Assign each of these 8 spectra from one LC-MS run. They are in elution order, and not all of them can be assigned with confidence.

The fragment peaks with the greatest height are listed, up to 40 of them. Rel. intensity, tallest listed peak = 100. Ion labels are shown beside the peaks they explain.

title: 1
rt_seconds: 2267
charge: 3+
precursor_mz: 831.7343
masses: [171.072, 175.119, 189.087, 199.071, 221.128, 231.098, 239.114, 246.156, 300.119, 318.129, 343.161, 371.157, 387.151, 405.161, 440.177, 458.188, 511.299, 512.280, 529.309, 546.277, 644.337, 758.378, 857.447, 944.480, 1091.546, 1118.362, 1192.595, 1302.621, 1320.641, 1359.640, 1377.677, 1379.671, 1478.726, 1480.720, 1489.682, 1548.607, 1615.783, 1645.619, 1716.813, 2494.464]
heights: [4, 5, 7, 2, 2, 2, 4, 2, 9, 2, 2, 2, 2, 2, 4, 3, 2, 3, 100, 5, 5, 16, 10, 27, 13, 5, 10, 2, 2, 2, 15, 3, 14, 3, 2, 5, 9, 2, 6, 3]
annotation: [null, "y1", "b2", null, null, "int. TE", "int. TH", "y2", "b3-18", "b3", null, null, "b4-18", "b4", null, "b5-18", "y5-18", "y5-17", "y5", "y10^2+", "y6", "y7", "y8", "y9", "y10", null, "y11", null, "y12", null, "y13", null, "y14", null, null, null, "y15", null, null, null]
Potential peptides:
1. STESATTVTHTGQTFSVNDPSVAR (prob. 99%)
Monoisotopic mass: 2492.1779 Da; Measured neutral mass: 2492.181 Da

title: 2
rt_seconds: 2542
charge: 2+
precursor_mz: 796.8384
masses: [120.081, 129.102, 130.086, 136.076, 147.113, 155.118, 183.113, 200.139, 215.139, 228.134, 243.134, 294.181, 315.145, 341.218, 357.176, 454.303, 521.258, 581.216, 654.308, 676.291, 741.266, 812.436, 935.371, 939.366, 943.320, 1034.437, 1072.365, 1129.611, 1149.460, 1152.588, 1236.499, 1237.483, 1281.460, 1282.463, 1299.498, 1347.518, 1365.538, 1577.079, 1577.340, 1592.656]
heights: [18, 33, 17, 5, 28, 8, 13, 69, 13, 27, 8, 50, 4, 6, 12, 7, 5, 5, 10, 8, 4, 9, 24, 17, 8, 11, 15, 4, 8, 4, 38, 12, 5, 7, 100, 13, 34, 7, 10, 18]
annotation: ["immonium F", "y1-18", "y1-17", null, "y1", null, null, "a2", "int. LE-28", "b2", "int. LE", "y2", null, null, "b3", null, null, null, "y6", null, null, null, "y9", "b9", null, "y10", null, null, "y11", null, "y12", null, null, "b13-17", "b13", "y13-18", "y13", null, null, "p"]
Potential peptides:
1. NLESDVSGDTSGDFK + a sodium ion in place of a proton (+21.982 Da) (site open) (prob. 90%)
Protein's organism: Schistosoma mansoni; Measured neutral mass: 1591.662 Da

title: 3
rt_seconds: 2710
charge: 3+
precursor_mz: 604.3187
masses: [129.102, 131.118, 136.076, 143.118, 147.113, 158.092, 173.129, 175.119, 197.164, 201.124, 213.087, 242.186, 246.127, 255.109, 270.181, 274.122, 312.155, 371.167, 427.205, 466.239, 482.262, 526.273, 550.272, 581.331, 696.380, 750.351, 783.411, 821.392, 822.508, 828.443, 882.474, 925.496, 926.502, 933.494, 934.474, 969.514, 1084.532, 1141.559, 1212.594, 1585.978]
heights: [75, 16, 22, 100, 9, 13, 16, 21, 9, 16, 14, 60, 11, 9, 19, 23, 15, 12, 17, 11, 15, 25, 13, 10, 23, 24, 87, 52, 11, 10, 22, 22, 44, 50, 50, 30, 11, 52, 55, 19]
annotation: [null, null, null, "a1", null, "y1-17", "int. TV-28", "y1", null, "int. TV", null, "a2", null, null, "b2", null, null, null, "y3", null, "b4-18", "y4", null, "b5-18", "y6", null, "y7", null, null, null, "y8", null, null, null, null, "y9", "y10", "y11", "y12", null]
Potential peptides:
1. [Carbamidomethyl]-LVETVAGDSVSGIVHDR (prob. 35%)
Measured neutral mass: 1809.934 Da

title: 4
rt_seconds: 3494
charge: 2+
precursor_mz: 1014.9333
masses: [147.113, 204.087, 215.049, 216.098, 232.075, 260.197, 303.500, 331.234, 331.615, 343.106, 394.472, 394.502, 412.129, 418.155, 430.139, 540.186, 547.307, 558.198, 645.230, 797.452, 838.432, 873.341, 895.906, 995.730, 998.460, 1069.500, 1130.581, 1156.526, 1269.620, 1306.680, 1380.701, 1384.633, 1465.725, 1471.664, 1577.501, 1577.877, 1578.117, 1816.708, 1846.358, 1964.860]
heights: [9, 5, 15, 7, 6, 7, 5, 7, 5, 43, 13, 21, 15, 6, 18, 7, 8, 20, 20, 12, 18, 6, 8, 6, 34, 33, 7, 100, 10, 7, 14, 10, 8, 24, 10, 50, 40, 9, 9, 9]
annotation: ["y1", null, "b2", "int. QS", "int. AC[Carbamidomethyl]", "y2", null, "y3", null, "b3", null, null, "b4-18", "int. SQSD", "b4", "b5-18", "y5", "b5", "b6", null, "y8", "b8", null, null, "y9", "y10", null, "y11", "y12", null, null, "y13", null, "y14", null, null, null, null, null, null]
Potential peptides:
1. C[Pyro-carbamidomethyl]AQSQSDISAC[Carbamidomethyl]SGFSEALK (prob. 75%)
Measured neutral mass: 2027.852 Da

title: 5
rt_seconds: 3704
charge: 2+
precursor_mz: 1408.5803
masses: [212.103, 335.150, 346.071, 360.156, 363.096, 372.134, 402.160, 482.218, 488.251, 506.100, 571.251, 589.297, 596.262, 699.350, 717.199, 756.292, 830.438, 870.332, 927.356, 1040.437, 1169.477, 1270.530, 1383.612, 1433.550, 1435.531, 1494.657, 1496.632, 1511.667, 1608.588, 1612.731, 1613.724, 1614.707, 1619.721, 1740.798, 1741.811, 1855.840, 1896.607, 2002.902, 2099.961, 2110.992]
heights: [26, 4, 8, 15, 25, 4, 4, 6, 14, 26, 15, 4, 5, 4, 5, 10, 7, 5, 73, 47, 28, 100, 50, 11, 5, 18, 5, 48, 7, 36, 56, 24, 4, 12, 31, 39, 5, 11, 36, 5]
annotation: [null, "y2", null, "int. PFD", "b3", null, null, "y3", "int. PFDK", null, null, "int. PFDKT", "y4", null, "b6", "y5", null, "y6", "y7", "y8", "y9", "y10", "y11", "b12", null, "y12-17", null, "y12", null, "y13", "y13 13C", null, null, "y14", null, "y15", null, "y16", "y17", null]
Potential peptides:
1. C[Carbamidomethyl]SDC[Carbamidomethyl]PN[Ammonia-loss]PFDKTQITELGNC[Carbamidomethyl]NFC[Carbamidomethyl]R (prob. 70%)
Measured neutral mass: 2815.146 Da

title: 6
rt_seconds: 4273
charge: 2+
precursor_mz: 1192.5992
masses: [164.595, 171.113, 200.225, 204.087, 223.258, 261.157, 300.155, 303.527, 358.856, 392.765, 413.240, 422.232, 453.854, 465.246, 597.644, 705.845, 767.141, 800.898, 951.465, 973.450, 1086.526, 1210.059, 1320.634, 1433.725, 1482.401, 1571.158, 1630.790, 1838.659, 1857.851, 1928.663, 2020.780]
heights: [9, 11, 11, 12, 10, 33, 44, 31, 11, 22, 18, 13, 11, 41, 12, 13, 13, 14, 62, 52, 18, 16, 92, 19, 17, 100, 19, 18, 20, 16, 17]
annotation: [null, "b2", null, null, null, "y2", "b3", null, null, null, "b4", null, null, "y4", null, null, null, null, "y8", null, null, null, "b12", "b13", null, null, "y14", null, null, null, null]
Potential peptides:
1. LGELLNNSTLQDIPNFQGFNK plus a sodium ion in place of a proton (+21.982 Da), site not determined (prob. 40%)
Measured neutral mass: 2383.184 Da

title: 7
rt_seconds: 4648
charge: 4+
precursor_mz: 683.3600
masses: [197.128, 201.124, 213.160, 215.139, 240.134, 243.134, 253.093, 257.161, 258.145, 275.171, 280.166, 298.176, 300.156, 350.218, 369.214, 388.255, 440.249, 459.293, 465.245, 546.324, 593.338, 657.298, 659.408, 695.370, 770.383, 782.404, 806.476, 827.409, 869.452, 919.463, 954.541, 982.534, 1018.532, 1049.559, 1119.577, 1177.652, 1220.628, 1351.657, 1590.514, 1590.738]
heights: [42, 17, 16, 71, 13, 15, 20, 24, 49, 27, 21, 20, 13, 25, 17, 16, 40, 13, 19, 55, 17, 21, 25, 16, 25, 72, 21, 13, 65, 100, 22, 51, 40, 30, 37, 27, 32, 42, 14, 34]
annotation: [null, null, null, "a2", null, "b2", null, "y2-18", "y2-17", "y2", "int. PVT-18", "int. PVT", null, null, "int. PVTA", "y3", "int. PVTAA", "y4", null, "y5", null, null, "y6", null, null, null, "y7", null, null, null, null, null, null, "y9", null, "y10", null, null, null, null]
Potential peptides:
1. EIPVTAAINDDNWIKNEFLSAIQK at M+1 (prob. 85%)
Monoisotopic mass: 2728.4072 Da; Protein's organism: Schistosoma mansoni; Measured neutral mass: 2729.411 Da (M+1 peak)

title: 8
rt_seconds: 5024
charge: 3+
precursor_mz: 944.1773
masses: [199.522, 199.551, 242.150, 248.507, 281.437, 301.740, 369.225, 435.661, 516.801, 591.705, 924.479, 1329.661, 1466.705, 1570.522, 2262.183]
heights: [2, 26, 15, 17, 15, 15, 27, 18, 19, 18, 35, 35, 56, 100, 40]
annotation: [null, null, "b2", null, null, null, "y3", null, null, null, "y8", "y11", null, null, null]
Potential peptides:
1. IQQNLLNIAELIHYELPELSEPPR at M+1 (prob. 55%)
Measured neutral mass: 2829.510 Da (M+1 peak)

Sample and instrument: The sample derives from Schistosoma mansoni. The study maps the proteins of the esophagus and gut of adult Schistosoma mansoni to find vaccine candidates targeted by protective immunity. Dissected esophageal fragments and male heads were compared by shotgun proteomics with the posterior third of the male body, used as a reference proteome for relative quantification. Experimental condition: material: esophageal fragment; time: adult, 45 days after mouse infection. Protease for the digest: trypsin.